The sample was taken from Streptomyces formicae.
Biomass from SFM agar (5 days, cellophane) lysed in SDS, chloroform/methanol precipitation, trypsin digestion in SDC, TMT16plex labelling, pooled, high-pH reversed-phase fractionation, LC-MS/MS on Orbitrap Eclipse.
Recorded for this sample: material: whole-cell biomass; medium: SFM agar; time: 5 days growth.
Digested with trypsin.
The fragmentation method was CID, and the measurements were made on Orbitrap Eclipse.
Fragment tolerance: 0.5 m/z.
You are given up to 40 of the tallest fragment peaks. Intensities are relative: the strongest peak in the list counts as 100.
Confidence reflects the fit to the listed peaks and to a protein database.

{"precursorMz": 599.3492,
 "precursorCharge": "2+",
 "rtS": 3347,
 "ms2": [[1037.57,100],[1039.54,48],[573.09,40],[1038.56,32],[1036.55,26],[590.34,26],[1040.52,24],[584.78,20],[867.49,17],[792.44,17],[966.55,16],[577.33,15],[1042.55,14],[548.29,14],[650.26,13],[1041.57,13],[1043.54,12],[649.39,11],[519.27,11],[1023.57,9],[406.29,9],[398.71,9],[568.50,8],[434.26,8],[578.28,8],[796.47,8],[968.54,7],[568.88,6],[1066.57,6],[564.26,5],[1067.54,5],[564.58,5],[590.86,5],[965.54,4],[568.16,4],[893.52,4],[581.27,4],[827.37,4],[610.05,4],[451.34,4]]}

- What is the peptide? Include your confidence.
  [+304.2071]-TTAAFAVGR
Est. probability: 99%

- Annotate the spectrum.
  792.44 (y8) | 406.29 (b1 +[+304.2071]-T) | 649.39 (b4 +TAA) | 796.47 (b5 +F) | 867.49 (b6 +A) | 966.55 (b7 +V) | 1023.57 (b8 +G) | 590.34 (precursor-H2O++)

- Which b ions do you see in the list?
  b1, b4, b5, b6, b7 and b8.

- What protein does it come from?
  Ferredoxin reductase (KY5_1136c, A0A291Q3V5), residues 396 to 404.